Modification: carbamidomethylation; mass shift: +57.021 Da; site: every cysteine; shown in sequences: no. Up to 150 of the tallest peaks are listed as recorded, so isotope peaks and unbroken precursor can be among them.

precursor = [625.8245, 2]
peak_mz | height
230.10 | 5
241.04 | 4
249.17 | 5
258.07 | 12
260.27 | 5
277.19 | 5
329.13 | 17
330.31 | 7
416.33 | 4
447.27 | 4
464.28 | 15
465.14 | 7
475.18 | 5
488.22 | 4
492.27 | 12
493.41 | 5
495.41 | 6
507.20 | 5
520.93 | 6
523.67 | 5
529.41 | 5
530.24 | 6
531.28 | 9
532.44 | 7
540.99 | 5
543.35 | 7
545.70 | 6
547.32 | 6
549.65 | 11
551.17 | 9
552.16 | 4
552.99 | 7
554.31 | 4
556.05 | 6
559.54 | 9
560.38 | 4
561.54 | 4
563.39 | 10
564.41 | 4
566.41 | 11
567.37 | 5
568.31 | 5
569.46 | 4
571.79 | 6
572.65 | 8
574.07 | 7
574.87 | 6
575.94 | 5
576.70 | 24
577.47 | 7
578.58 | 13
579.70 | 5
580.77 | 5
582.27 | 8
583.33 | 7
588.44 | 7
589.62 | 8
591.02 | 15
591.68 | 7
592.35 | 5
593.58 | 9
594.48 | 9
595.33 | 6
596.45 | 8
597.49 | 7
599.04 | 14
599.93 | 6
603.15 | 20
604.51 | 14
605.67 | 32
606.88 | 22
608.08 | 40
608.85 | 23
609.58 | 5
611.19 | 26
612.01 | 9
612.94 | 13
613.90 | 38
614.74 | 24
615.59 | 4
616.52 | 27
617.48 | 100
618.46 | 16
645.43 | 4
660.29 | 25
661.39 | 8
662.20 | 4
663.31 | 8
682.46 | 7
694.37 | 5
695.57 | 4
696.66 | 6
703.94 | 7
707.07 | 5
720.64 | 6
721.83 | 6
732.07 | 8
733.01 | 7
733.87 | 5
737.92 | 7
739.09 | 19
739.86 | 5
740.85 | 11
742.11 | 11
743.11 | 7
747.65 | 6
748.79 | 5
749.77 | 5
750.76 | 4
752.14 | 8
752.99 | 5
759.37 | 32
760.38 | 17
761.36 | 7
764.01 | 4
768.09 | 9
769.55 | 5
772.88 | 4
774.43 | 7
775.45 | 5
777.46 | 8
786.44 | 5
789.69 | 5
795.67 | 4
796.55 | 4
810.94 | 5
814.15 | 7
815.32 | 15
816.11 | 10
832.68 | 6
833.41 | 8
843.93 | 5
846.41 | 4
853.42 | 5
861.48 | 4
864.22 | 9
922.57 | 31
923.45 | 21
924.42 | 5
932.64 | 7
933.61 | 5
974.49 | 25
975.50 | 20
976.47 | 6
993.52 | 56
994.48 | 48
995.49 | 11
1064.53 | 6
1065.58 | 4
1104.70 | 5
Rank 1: WAAYVEDGVIK (prob. 99%)
Modified residues: none
Error: +0.1 ppm
Matched intensity: 18%
Bond coverage: 8 of 10
Source protein: Glutaredoxin-dependent peroxiredoxin (KP509_16G062300, A0A8T2T047)
Organism: Ceratopteris richardii
Neutral mass: 1249.634 Da
What each peak is: y(9) 993.52, y(7) 759.37, y(8) 922.57, y(6) 660.29, y(8) isotope 923.45, y(7) isotope 760.38, b(3) 329.13, a(4) 464.28, b(2) 258.07, b(4) 492.27, y(5) 531.28, y(6) isotope 661.39, y(10) 1064.53, a(2) 230.10, y(2) 260.27, b(4) isotope 493.41, y(4) 416.33, y(10) isotope 1065.58

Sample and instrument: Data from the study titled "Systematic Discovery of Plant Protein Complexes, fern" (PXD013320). Organism: Ceratopteris richardii. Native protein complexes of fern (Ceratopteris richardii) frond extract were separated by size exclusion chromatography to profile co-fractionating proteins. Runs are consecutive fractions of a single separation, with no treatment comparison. Sample details: run type: fraction series; material: frond extract; extract: native extract, size exclusion chromatography. The digesting enzyme was trypsin. Which instrument? Orbitrap Fusion. Low-resolution MS/MS; allow 0.5 m/z on fragment masses.